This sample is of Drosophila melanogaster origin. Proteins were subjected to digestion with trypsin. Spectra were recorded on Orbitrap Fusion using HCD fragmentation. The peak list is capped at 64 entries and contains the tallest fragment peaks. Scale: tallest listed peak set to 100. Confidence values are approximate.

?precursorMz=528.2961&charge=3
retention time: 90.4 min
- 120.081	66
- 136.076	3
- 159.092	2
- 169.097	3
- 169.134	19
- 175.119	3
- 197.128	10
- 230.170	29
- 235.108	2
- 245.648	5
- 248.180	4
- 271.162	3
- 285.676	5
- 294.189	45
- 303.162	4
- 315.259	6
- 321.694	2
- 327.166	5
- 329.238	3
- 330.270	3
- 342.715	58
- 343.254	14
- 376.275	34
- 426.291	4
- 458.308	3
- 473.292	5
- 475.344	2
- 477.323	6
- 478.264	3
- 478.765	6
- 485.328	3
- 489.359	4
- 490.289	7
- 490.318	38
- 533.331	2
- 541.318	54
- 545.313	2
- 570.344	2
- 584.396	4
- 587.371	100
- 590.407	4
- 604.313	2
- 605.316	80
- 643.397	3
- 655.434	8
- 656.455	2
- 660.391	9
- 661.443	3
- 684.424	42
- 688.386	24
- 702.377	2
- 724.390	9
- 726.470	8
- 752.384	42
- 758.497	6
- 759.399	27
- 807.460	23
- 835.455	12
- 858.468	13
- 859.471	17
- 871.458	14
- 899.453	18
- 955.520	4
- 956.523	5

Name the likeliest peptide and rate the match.
#1 [TMT6plex]-LM[Oxidation]DFFPPNK[TMT6plex]	99%

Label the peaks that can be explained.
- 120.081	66 [Imm-F]
- 136.076	3 [n/a]
- 159.092	2 [n/a]
- 169.097	3 [n/a]
- 169.134	19 [n/a]
- 175.119	3 [n/a]
- 197.128	10 [n/a]
- 230.170	29 [whole tag]
- 235.108	2 [n/a]
- 245.648	5 [n/a]
- 248.180	4 [n/a]
- 271.162	3 [n/a]
- 285.676	5 [y3-NH3²⁺]
- 294.189	45 [y3²⁺]
- 303.162	4 [n/a]
- 315.259	6 [a1]
- 321.694	2 [n/a]
- 327.166	5 [n/a]
- 329.238	3 [n/a]
- 330.270	3 [n/a]
- 342.715	58 [y4²⁺]
- 343.254	14 [b1]
- 376.275	34 [y1]
- 426.291	4 [b2-CH4SO]
- 458.308	3 [n/a]
- 473.292	5 [y2-NH3]
- 475.344	2 [n/a]
- 477.323	6 [n/a]
- 478.264	3 [n/a]
- 478.765	6 [n/a]
- 485.328	3 [n/a]
- 489.359	4 [n/a]
- 490.289	7 [b2]
- 490.318	38 [y2]
- 533.331	2 [n/a]
- 541.318	54 [b3-CH4SO]
- 545.313	2 [n/a]
- 570.344	2 [y3-NH3]
- 584.396	4 [n/a]
- 587.371	100 [y3]
- 590.407	4 [n/a]
- 604.313	2 [n/a]
- 605.316	80 [b3]
- 643.397	3 [n/a]
- 655.434	8 [n/a]
- 656.455	2 [n/a]
- 660.391	9 [n/a]
- 661.443	3 [n/a]
- 684.424	42 [y4]
- 688.386	24 [b4-CH4SO]
- 702.377	2 [n/a]
- 724.390	9 [a4]
- 726.470	8 [n/a]
- 752.384	42 [b4]
- 758.497	6 [n/a]
- 759.399	27 [n/a]
- 807.460	23 [n/a]
- 835.455	12 [b5-CH4SO]
- 858.468	13 [n/a]
- 859.471	17 [n/a]
- 871.458	14 [a5]
- 899.453	18 [b5]
- 955.520	4 [n/a]
- 956.523	5 [n/a]